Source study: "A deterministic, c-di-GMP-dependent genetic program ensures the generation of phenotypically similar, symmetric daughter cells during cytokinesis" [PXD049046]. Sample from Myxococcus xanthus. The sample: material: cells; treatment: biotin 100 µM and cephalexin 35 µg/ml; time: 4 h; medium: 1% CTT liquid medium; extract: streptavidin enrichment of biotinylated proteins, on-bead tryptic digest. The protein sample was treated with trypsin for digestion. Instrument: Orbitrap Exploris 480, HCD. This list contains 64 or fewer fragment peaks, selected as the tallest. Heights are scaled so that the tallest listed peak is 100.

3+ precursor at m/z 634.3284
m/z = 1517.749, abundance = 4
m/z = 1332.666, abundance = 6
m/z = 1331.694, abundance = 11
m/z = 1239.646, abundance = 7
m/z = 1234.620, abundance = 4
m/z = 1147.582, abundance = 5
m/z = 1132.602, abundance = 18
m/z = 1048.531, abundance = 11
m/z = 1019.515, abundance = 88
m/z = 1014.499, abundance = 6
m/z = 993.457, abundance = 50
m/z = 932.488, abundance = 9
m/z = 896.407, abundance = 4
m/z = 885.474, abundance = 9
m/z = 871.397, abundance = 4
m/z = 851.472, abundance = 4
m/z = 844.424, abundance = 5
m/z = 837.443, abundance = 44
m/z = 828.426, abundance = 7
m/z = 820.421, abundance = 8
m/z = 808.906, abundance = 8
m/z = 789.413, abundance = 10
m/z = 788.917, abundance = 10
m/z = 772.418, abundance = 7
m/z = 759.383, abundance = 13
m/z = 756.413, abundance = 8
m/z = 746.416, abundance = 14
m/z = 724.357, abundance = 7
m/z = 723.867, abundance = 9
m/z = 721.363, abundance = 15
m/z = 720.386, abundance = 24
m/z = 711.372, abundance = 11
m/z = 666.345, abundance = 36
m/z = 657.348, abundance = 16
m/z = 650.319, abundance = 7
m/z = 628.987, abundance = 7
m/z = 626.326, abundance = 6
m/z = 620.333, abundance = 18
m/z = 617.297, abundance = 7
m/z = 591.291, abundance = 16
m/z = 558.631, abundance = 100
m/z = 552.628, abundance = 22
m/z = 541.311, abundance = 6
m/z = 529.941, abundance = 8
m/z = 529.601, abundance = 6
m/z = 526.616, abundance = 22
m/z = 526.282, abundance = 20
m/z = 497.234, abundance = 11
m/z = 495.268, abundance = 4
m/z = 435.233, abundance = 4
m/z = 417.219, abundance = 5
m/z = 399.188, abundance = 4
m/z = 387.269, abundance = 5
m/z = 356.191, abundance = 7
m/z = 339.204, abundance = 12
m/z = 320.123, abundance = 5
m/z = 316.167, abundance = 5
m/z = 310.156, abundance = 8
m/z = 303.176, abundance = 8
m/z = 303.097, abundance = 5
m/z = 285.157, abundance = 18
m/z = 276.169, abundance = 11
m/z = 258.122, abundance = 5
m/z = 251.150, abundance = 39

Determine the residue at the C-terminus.
Lysine, symbol K.

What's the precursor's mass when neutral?
By the relation M = (m/z − 1.00728) × 3, M is 1899.963 Da.

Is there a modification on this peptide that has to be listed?
None to report.

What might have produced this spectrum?
1. VNAVADPSVDLVAMEKDK (0.99)

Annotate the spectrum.
650.32 y5 | 721.36 y6 | 820.42 y7 | 1048.53 y9 | 1147.58 y10 | 1234.62 y11 | 1331.69 y12 | 666.35 y12++ | 723.87 y13++ | 1517.75 y14 | 759.38 y14++ | 808.91 y15++ | 844.42 y16++ | 285.16 b3 | 657.35 y12-H2O++